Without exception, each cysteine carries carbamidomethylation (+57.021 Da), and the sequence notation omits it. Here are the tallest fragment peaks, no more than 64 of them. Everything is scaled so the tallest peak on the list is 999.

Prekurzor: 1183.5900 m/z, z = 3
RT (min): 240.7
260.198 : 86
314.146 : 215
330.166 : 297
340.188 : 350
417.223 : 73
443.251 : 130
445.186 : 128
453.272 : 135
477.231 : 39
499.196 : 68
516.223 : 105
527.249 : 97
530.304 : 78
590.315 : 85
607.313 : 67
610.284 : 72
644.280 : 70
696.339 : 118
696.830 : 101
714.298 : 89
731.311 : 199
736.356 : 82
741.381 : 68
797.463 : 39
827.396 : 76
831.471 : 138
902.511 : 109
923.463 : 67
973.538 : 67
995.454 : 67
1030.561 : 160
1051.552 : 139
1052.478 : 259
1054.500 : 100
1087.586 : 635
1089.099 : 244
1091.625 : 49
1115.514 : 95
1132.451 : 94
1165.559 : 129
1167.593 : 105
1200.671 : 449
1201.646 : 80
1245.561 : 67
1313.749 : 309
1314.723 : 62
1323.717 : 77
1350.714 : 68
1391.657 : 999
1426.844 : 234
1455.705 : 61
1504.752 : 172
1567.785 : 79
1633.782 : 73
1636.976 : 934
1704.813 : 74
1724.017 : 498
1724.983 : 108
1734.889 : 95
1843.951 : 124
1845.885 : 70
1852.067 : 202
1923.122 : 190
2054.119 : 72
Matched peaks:
y_2	260.198
b_3	330.166
EPL internal	340.188
b_4	443.251
PLEL internal	453.272
PSDVQ internal	527.249
b_5	590.315
y_5	607.313
y_12²⁺	696.339
y_6	736.356
y_8	995.454
y_9	1052.478
y_10	1165.559
y_12	1391.657
y_13	1504.752
y_14	1633.782
Hits:
* SELLFPSDVQTLSTGEPLELPELGCVEMTDLK at M+1 - 90%
Elemental formula: C155H251N35O55S2
Backbone bonds with an ion: 12 of 31
Protein match: Condensin complex subunit 2 (NCAPH, Q15003)
Taxon: Homo sapiens
Measured neutral mass: 3547.748 Da (M+1 peak)
Order not shown by the fragments: S1-L3, P6-L18, P21-E22, C25-V26, M28-D30, L31-K32

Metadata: The sample comes from Homo sapiens. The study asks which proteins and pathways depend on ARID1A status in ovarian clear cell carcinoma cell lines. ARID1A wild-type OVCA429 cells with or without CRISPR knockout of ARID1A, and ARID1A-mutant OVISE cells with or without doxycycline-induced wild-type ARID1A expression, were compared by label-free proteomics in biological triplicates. The sample: strain: OVISE; material: cultured cells; genotype: ARID1A mutant with tet-inducible wild-type ARID1A; treatment: doxycycline (ARID1A induction); dose: 1 µg/ml; time: 96 h; medium: RPMI 1640 with 10% fetal calf serum. The protease here was trypsin. The fragmentation method was HCD.